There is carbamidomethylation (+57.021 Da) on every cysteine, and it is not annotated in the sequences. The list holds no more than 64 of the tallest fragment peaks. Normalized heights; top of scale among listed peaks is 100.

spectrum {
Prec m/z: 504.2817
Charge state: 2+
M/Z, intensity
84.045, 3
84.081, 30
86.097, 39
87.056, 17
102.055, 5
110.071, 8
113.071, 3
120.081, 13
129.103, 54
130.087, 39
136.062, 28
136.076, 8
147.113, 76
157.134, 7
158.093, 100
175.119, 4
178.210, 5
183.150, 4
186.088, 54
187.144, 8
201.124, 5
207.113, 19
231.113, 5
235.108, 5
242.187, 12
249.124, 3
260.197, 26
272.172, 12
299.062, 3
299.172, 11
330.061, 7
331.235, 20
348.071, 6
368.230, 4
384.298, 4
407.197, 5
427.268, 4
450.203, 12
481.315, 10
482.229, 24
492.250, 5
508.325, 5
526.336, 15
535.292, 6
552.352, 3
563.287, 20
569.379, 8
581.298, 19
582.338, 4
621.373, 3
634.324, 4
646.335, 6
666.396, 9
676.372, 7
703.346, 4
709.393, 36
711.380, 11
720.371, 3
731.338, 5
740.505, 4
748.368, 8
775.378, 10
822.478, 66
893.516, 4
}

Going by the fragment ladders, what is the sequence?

The precursor has m/z 504.2817 and charge 2+, which gives a neutral mass of 1006.549 Da.

y series (read from the C-terminus; start 19.018, water plus a proton):
y1 147.113: +128.095 = K
y(n) 581.298: +434.185 = a gap that this step does not resolve
y(n) 709.393: +128.095 = K
y(n) 822.478: +113.085 = L/I
y(n) 893.516: +71.038 = A
MH+ minus the last y ion: 114.04 = N

b ions read from the N-terminal end; the starting point is a proton (1.007):
b2 186.088: +185.081 = a mass that would fit A + N, or G + Q
b3 299.172: +113.084 = L/I
b4 427.268: +128.096 = K

What the steps support is NALK(434.185 Da)K; they leave the rest open. L = Leu or Ile.

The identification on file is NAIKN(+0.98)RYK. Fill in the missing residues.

N(+0.98)RY weighs 434.191, for the gap of 434.185.
Total: 1006.556 Da calculated, 1006.549 Da from the precursor.

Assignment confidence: fairly high, 90%
Fragment ions: 158.093: a2; 147.113: y1; 822.478: y6; 129.103: y1-H2O; 186.088: b2; 86.097: immonium L/I; 130.087: y1-NH3; 709.393: y5; 84.081: immonium K-NH3; 563.287: y4-H2O; 581.298: y4; 87.056: a1; 242.187: internal IK; 299.172: b3; 136.076: immonium Y; 427.268: b4; 893.516: y7